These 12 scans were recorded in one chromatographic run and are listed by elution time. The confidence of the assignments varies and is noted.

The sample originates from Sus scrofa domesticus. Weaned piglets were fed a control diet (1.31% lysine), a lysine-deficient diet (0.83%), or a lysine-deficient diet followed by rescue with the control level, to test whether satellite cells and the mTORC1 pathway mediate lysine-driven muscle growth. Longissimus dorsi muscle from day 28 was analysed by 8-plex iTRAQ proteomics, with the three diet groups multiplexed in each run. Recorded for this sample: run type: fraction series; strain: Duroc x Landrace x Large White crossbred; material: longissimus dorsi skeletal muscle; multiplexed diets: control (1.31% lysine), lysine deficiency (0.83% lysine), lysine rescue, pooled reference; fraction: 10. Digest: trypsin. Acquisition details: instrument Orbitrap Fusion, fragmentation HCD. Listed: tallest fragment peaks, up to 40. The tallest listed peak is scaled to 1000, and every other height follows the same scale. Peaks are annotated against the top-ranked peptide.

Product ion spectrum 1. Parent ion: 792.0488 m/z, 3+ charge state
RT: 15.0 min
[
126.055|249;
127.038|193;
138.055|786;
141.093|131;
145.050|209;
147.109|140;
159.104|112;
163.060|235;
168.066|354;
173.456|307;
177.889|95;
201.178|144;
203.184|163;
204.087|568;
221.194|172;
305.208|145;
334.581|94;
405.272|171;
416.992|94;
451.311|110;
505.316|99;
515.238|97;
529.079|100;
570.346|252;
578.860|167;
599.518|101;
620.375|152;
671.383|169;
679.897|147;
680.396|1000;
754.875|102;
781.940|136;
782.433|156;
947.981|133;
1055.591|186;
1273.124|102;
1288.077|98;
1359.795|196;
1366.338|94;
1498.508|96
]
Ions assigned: no assignments
Assignment: not identified
Measured neutral mass: 2373.125 Da

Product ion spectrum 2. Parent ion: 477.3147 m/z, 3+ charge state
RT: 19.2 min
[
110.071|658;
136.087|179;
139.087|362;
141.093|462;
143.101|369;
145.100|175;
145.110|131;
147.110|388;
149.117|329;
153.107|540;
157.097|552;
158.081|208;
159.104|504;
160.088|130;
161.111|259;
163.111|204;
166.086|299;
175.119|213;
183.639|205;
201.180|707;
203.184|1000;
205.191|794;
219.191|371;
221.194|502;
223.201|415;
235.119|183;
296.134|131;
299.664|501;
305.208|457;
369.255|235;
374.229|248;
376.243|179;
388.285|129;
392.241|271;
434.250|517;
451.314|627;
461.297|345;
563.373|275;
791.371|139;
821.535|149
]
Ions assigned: no assignments
Assignment: none found
Measured neutral mass: 1428.922 Da

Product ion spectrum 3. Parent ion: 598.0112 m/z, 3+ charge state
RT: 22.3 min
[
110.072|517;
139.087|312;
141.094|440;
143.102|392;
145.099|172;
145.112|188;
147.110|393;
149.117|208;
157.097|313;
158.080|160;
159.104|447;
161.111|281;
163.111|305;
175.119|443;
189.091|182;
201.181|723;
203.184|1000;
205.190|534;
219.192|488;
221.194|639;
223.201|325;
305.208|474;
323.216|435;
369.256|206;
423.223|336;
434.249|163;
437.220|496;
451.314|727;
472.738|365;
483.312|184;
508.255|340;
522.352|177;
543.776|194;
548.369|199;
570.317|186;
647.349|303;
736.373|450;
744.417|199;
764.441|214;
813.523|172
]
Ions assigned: no assignments
Assignment: none found
Measured neutral mass: 1791.012 Da

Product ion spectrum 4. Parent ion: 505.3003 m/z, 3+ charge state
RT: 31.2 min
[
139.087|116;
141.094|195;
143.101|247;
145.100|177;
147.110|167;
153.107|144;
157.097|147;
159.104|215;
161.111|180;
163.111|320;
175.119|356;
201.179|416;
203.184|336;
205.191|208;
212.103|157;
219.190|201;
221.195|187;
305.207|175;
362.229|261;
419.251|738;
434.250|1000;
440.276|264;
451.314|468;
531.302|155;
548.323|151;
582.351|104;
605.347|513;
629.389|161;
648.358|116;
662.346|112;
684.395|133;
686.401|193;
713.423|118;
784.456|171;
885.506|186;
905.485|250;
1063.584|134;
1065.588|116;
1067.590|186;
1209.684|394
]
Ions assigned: 419.25 = b1, 605.35 = b11-NH3++, 1209.68 = b11-NH3, 175.12 = y1, 686.40 = b4, 885.51 = b7, 629.39 = b3, 548.32 = y12++
Assignment: (+304.21)-NPLGAAGGRAGLR
ID confidence: 0.35
Measured neutral mass: 1512.879 Da

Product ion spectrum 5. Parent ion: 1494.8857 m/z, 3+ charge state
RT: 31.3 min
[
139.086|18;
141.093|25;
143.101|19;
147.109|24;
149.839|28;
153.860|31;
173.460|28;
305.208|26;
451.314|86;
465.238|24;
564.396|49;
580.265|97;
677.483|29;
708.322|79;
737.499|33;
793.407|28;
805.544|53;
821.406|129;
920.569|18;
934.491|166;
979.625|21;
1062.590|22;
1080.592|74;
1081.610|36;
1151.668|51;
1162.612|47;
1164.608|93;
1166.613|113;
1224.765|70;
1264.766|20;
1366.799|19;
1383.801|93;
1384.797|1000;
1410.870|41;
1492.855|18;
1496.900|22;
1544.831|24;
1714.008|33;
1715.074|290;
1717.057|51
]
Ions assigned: no assignments
Assignment: none found
Measured neutral mass: 4481.635 Da

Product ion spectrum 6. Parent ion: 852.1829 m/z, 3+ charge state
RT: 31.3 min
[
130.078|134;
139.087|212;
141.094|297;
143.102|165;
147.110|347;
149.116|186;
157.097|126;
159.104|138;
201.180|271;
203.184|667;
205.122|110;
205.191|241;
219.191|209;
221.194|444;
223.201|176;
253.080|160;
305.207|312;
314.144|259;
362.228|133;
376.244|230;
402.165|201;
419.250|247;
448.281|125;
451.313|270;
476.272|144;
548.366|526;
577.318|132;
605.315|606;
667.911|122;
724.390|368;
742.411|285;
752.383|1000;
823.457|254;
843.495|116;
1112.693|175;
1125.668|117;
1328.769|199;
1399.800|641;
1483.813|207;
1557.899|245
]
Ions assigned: 548.37 = y2, 451.31 = y1, 376.24 = b1, 667.91 = b6++
Assignment: (+304.21)-AC(+57.02)RPIK(+304.21)PPGPPINPK(+304.21)
ID confidence: 0.90
Monoisotopic mass: 2553.5345 Da | Precursor mass error: -3.0 ppm | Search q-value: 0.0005 | Measured neutral mass: 2553.527 Da | Order taken from the database: C2-K6, P7-N13

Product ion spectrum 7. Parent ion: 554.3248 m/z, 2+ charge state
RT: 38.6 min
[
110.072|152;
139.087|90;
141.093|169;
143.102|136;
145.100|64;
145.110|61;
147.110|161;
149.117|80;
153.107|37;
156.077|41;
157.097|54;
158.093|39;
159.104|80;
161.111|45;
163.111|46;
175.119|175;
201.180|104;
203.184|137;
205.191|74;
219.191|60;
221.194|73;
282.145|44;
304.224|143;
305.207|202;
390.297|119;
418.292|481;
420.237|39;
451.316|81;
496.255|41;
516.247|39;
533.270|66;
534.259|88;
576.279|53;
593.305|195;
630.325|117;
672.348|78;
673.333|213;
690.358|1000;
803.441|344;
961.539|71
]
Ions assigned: 690.36 = y6, 673.33 = y6-NH3, 593.31 = y5, 175.12 = y1, 672.35 = y6-H2O, 576.28 = y5-NH3, 282.15 = internal PPS, 496.26 = y4, 158.09 = y1-NH3, 516.25 = internal PPSFS
Assignment: (+304.21)-LPPSFSR
ID confidence: 0.85
Monoisotopic mass: 1106.6391 Da | Precursor mass error: -3.7 ppm | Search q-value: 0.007 | Measured neutral mass: 1106.635 Da | Order taken from the database: S4-S6

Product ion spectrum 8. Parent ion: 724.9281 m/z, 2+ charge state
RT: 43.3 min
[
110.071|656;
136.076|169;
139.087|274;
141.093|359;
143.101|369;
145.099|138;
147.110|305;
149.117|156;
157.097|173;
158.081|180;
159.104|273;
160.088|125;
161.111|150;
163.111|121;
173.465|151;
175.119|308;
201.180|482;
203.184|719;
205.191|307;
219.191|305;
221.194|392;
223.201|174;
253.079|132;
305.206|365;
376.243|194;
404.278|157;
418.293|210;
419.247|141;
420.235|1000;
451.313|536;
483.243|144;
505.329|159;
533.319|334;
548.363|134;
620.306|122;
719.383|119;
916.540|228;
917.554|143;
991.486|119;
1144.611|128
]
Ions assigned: no assignments
Assignment: none found
Measured neutral mass: 1447.842 Da

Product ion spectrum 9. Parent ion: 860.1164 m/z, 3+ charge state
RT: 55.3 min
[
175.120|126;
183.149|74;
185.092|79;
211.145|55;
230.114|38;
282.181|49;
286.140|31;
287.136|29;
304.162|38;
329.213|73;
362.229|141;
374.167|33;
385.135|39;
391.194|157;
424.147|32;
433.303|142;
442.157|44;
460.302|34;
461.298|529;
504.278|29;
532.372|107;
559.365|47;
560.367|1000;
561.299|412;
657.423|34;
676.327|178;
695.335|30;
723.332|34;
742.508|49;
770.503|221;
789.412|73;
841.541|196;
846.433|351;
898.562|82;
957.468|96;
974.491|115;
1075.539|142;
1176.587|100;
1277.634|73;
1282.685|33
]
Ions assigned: no assignments
Assignment: no peptide assigned
Measured neutral mass: 2577.327 Da

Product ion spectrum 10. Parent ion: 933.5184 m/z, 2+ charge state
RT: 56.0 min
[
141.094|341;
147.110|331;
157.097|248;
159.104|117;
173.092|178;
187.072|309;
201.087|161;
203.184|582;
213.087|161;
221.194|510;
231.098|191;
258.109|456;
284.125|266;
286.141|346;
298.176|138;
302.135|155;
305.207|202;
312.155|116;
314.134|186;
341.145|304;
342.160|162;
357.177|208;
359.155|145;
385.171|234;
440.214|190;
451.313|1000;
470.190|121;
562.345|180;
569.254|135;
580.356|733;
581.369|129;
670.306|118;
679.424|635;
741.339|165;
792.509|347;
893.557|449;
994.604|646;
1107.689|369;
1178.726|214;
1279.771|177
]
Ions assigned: no assignments
Assignment: no confident match
Measured neutral mass: 1865.022 Da

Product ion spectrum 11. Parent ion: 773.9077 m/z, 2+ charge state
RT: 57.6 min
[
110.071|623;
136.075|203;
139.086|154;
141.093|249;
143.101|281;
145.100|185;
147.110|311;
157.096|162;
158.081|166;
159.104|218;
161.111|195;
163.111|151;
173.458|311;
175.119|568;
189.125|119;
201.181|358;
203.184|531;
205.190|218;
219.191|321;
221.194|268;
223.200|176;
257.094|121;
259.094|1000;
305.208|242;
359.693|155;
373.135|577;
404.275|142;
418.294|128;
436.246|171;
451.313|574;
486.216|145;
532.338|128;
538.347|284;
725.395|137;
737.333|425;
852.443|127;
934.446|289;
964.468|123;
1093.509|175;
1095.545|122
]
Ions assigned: no assignments
Assignment: not identified
Measured neutral mass: 1545.801 Da

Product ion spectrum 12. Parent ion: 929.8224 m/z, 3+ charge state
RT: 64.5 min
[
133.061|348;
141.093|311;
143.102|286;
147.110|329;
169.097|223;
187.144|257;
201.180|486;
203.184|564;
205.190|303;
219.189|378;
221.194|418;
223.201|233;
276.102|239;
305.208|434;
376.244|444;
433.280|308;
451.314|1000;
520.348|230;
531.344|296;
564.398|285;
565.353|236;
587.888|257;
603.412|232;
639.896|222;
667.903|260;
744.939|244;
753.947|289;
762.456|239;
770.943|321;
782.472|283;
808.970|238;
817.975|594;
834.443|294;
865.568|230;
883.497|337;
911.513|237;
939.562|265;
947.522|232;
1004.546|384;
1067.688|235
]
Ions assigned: no assignments
Assignment: unknown
Measured neutral mass: 2786.445 Da